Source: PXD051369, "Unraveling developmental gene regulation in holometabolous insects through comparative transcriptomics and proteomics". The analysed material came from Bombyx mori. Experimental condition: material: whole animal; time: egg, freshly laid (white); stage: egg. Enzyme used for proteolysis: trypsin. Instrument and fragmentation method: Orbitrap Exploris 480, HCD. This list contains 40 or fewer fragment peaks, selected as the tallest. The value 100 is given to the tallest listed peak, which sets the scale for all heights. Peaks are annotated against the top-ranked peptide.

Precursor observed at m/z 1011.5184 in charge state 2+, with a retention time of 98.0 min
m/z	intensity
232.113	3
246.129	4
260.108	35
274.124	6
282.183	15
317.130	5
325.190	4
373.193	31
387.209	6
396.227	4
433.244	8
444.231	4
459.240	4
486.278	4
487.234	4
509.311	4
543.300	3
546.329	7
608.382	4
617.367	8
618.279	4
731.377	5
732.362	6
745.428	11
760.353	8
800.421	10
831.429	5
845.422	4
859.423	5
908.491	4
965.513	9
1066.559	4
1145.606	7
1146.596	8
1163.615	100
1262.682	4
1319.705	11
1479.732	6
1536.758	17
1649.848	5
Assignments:
1163.615: y12
260.108: b2
373.193: b3
1536.758: y16
745.428: y8
1319.705: y14
965.513: y10
1146.596: y12-NH3
617.367: y6
760.353: b7
433.244: y4
1145.606: y12-H2O
546.329: y5
732.362: a7
1479.732: y15
274.124: C(+57.02)L internal
387.209: C(+57.02)LL internal
859.423: b8
1649.848: y17
831.429: a8
317.130: C(+57.02)GV internal
444.231: C(+57.02)LLG internal
486.278: b4
1262.682: y13
1066.559: y11
908.491: y9
246.129: C(+57.02)L-CO internal
543.300: b5
232.113: a2
ID: VC(+57.02)LLGC(+57.02)GVPTGYGAALNTAK 99%
Modifications: carbamidomethylation on C2 and carbamidomethylation on C6 | Precursor mass error: +7.3 ppm | Neutral mass: 2021.022 Da | Order not shown by the fragments: V1-C2, G13-A14, N17-K20